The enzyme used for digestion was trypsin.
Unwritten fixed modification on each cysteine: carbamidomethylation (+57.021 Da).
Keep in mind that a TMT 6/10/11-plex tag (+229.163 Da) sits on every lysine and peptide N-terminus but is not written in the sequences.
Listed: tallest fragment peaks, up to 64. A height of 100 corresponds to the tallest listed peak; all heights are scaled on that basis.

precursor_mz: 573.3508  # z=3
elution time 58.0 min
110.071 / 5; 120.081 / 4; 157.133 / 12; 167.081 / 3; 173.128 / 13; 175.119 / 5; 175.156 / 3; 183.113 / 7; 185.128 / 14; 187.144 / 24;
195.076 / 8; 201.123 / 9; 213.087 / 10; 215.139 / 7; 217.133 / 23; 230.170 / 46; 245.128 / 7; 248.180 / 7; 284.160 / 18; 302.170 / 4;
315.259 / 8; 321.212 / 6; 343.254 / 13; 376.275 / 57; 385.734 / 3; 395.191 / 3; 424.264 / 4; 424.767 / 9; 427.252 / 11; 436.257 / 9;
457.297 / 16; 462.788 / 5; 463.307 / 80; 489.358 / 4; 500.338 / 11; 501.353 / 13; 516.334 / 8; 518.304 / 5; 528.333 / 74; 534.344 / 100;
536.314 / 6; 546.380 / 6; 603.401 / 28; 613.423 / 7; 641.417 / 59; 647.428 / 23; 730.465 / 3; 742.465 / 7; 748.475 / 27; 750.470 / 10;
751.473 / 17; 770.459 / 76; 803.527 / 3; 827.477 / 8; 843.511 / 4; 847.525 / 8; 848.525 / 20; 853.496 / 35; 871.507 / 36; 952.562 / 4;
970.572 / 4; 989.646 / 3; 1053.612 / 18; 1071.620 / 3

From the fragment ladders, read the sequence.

The precursor has m/z 573.3508 and charge 3+, which gives a neutral mass of 1717.031 Da.

Starting from water plus a proton (19.018), the y series reads from the C-terminus:
y1 376.275: +357.257 = K(+229.16)
y2 463.307: +87.032 = S
y3 534.344: +71.037 = A
y4 647.428: +113.084 = L/I
y5 748.475: +101.047 = T
Spacing between the final y ion and MH+: 969.56 = a gap, not read here

The b-ion series, read from the N-terminus, with a start of 1.007 (one proton):
b1 343.254: +342.247 = L/I with the terminal +229.16
b2 457.297: +114.043 = N
b3 528.333: +71.036 = A
b4 641.417: +113.084 = L/I
b5 770.459: +129.042 = E
b6 871.507: +101.048 = T
b7 970.572: +99.065 = V
b8 1071.620: +101.048 = T

The peptide in the match is INALETVTIASK, at 1717.039 Da by calculation. The steps do not tell L from I, so the letters chosen there are not shown by the ladders.

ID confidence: very strong, 99%
Peak identities: {"157.133": "int(AL-CO)", "173.128": "int(TV-CO)", "183.113": "int(TV-H2O)", "185.128": "int(AL)", "187.144": "int(TI-CO)", "201.123": "int(TV)", "215.139": "int(TI)", "230.170": "cleaved tag", "284.160": "int(TVT-H2O)", "302.170": "int(TVT)", "315.259": "a1", "343.254": "b1", "376.275": "y1", "457.297": "b2", "463.307": "y2", "500.338": "a3", "516.334": "y3-H2O", "528.333": "b3", "534.344": "y3", "613.423": "a4", "641.417": "b4", "647.428": "y4", "730.465": "y5-H2O", "742.465": "a5", "748.475": "y5", "770.459": "b5", "843.511": "a6", "853.496": "b6-H2O", "871.507": "b6", "952.562": "b7-H2O", "970.572": "b7", "1053.612": "b8-H2O", "1071.620": "b8"}